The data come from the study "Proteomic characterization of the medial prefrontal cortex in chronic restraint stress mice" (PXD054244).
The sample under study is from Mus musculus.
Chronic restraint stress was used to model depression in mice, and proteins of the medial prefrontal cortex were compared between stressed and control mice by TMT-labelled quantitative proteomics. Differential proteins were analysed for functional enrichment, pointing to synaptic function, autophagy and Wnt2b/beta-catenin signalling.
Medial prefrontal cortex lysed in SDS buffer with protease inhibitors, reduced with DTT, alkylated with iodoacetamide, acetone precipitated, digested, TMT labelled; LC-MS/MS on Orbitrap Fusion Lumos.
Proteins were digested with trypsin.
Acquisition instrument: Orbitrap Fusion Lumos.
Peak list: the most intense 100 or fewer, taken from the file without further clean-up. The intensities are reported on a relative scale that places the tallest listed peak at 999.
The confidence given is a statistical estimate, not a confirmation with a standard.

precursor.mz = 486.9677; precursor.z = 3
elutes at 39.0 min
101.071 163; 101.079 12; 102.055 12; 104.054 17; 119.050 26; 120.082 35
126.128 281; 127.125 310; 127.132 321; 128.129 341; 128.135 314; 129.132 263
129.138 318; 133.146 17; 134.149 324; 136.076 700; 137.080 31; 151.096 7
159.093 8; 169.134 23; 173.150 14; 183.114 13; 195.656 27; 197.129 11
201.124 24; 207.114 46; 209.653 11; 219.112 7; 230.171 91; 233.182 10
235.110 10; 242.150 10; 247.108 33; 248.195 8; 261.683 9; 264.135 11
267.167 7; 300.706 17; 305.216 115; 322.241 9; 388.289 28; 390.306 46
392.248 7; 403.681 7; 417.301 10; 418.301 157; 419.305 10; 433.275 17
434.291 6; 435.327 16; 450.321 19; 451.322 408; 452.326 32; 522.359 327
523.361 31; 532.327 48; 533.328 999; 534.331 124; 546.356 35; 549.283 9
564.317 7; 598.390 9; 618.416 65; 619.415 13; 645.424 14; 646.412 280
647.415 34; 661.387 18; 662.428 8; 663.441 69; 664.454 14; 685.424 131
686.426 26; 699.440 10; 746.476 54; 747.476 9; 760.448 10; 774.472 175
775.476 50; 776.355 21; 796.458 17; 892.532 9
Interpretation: [+304.2071]-LDLQYAK[+304.2071] (99%)
Calculated mass: 1457.8739 Da | Precursor mass error: +5.0 ppm | Protein's organism: Mus musculus
Peak annotations:
b2 533.33
Y immonium 136.08
y1 451.32
tag reporter 128.13
y2 522.36
tag reporter 134.15
tag reporter 127.13
tag reporter 129.14
tag reporter 128.14
tag reporter 127.13
tag reporter 126.13
b3 646.41
tag reporter 129.13
b4 774.47
Q immonium 101.07
b1 418.30
y3 685.42
b2 isotope 534.33
cleaved tag 305.22
a3 618.42
a4 746.48
b4 isotope 775.48
int. YA-CO 207.11
a1 390.31
b3 isotope 647.42
y1 isotope 452.33
y2 isotope 523.36
Y immonium isotope 137.08
y3 isotope 686.43
y4-NH3 796.46
tag reporter 133.15
a3 isotope 619.42
int. YA 235.11
int. LQ 242.15
b1 isotope 419.31
a4 isotope 747.48
y2++ 261.68
y1-NH3 434.29